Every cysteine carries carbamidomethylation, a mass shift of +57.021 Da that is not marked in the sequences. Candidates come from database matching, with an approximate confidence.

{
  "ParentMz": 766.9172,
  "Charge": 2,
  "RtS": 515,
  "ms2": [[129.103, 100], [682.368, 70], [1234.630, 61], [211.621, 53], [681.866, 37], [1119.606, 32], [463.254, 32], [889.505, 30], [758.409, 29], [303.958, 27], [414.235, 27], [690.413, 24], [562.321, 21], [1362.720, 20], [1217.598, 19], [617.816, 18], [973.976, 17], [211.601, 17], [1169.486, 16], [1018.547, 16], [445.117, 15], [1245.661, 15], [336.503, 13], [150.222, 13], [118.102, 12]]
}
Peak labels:
| m/z | ion |
|---|---|
| 129.10 | y1-H2O |
| 414.24 | b4 |
| 463.25 | y4 |
| 562.32 | y5 |
| 617.82 | y11(2+) |
| 681.87 | y12(2+) |
| 690.41 | y6 |
| 758.41 | p-NH3(2+) |
| 889.51 | y8 |
| 1018.55 | y9 |
| 1119.61 | y10 |
| 1217.60 | y11-NH3 |
| 1234.63 | y11 |
| 1362.72 | y12 |
Suggested sequence: AVKDTEAQKVSTQK, probability 99%
Share of listed intensity explained: 63% | Bond coverage: 8 of 13 | Species: Mus musculus | Neutral mass: 1531.820 Da | Residues whose order the peaks leave open: A1-V2, A7-Q8, S11-K14

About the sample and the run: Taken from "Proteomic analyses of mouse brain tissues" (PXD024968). The sample was obtained from Mus musculus. The proteins had been digested by trypsin. The measurements used Q Exactive HF as the mass spectrometer and HCD for fragmentation.